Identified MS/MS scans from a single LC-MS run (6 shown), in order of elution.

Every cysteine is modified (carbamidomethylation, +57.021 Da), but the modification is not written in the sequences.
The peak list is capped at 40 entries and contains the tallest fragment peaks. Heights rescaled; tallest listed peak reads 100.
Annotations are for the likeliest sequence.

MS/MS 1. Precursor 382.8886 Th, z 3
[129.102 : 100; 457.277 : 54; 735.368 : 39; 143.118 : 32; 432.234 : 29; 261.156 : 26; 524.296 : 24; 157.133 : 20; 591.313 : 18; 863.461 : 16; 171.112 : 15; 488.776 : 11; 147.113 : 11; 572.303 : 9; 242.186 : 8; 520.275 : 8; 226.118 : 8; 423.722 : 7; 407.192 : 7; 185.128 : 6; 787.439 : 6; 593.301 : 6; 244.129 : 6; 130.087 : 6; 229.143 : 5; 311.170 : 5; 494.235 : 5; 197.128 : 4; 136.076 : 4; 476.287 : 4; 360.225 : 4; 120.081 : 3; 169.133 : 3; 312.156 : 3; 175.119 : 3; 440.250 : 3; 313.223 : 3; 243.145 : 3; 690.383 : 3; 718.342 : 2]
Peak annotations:
  147.113 y1
  261.156 y2
  360.225 y3
  457.277 y4
  229.143 y4²⁺
  572.303 y5
  735.368 y6
  863.461 y7
  432.234 y7²⁺
  488.776 y8²⁺
  524.296 y9²⁺
  171.112 b2
  690.383 b6
  787.439 b7
  129.102 y1-H2O
  130.087 y1-NH3
  243.145 y2-H2O
  244.129 y2-NH3
  440.250 y4-NH3
  718.342 y6-NH3
  423.722 y7-NH3²⁺
  143.118 a2
  157.133 internal AL-CO
  169.133 internal PV-CO
  185.128 internal AL
  197.128 internal PV
  242.186 internal LK
  311.170 internal PVN
  312.156 internal DPV
  313.223 internal ALK
  407.192 internal KYD
  476.287 internal ALKY
  520.275 internal LKYD
  136.076 imm. Y
Call: VALKYDPVNK
Est. probability: 0.99
PTMs: none
Elemental formula: C53H87N13O15
Precursor mass error: -0.4 ppm
Intensity explained: 92%
From protein: Small ribosomal subunit protein uS8 (rpsH, A0A139L2R7)

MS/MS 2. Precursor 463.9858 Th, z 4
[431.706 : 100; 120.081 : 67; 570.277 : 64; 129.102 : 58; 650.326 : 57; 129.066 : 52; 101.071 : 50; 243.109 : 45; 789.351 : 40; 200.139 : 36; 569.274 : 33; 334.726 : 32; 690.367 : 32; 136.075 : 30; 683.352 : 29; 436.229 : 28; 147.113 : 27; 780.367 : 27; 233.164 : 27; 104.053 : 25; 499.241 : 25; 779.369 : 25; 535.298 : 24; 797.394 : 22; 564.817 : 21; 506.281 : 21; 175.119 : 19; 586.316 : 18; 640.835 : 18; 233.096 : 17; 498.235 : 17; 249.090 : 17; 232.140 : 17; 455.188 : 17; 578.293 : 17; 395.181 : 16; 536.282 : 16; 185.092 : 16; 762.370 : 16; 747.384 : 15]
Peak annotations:
  147.113 y1
  762.370 y7
  640.835 y11²⁺
  690.367 y12²⁺
  747.384 y13²⁺
  129.102 y1-H2O
  233.096 a2
  104.053 imm. M
  136.075 imm. Y
Call: MEVNVYNIKGEDTGRK
Est. probability: 0.90
PTMs: none
Elemental formula: C78H129N23O27S
Precursor mass error: -0.4 ppm
Intensity explained: 19%
Likely also present: M(ox)EDVNFR [z=2] - y1 175.119, y3 436.229, y4 535.298, y5 650.326, y6 779.369

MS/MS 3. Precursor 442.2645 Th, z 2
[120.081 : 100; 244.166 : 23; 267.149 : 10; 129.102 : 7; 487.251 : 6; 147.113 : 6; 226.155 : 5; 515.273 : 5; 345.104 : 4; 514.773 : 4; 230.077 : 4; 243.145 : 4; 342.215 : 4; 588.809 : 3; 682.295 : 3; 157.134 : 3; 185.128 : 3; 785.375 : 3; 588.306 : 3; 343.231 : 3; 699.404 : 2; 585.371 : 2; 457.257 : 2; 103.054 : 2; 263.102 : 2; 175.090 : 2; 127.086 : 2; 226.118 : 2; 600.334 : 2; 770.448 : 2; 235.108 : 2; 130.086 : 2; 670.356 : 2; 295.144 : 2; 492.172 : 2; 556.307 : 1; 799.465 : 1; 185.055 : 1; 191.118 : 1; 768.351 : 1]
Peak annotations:
  147.113 y1
  487.251 y4
  600.334 y5
  699.404 y6
  770.448 y7
  185.128 b2
  129.102 y1-H2O
  130.086 y1-NH3
  157.134 a2
Call: LAVLPNEK
Est. probability: 0.90
PTMs: none
Elemental formula: C40H70N10O12
Precursor mass error: -3.4 ppm
Intensity explained: 14%

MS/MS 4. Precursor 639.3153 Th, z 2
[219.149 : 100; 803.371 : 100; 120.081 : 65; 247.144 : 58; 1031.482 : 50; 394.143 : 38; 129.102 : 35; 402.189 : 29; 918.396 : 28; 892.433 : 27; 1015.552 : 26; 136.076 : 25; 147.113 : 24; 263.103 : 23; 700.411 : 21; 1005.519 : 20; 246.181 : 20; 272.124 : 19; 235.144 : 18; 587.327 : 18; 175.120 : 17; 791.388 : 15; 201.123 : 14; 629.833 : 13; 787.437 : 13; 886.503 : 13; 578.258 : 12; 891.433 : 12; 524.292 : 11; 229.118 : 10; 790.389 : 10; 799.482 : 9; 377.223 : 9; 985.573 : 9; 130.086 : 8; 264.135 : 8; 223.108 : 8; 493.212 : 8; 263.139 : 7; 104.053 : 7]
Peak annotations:
  147.113 y1
  578.258 y5
  803.371 y7
  402.189 y7²⁺
  918.396 y8
  1031.482 y9
  247.144 b2
  129.102 y1-H2O
  130.086 y1-NH3
  219.149 a2
  201.123 internal LD-CO
  229.118 internal LD
  104.053 imm. M
  120.081 imm. F
Call: FVLDPQGNMEK
Est. probability: 0.99
PTMs: none
Elemental formula: C56H88N14O18S
Precursor mass error: +3.0 ppm
Intensity explained: 56%
Likely also present: VYSEVIGNIQR [z=2] - y1 175.120, b2 263.139, y5 587.327, y6 700.411, y7 799.482, y9 1015.552

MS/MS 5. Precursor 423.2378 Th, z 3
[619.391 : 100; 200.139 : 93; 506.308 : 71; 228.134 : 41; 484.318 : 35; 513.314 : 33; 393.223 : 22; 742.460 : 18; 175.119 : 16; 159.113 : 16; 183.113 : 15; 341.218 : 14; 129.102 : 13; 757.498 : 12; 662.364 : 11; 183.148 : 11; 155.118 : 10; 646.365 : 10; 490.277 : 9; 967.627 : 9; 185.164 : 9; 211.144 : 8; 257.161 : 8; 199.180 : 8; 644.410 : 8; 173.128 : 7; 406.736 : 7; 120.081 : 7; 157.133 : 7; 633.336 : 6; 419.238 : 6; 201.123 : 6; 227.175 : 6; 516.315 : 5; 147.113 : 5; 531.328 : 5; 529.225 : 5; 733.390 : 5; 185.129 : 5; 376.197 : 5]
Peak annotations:
  175.119 y1
  513.314 y4
  257.161 y4²⁺
  228.134 b2
  529.225 b5
  200.139 a2
Call: NLADDILPQLR
Est. probability: 0.90
PTMs: none
Elemental formula: C55H94N16O18
Precursor mass error: -1.3 ppm
Intensity explained: 29%
Likely also present: LSVPIIKDIIR [z=3] - b2 201.123, y4 516.315, y5 644.410, y6 757.498, y8 967.627

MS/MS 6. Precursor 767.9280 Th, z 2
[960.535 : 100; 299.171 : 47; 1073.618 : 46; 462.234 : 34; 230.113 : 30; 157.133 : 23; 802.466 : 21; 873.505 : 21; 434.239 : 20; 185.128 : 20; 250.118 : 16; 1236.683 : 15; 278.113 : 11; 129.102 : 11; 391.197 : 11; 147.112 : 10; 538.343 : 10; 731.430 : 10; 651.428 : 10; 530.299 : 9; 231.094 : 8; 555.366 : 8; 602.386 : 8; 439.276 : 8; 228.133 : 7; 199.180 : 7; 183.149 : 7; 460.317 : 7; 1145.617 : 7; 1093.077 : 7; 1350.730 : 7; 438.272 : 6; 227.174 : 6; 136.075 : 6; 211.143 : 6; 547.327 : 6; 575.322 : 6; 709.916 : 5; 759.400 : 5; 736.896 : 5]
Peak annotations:
  147.112 y1
  460.317 y4
  602.386 y6
  731.430 y7
  802.466 y8
  873.505 y9
  960.535 y10
  1073.618 y11
  1236.683 y12
  1350.730 y13
  185.128 b2
  299.171 b3
  462.234 b4
  575.322 b5
  129.102 y1-H2O
  157.133 a2
  434.239 a4
  547.327 a5
  199.180 internal LI-CO
  227.174 internal LI
  228.133 internal LN
  230.113 internal SAA
  250.118 internal NY-CO
  278.113 internal NY
  391.197 internal LNY
  136.075 imm. Y
Call: ALNYISAAEAASLIK
Est. probability: 0.99
PTMs: none
Elemental formula: C69H115N17O22
Precursor mass error: +0.8 ppm
Intensity explained: 83%

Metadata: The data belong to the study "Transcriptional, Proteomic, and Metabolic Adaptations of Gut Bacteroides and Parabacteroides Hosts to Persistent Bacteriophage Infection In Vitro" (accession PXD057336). The protease here was trypsin. Instrument used: Orbitrap Exploris 480. Fragmentation used: HCD.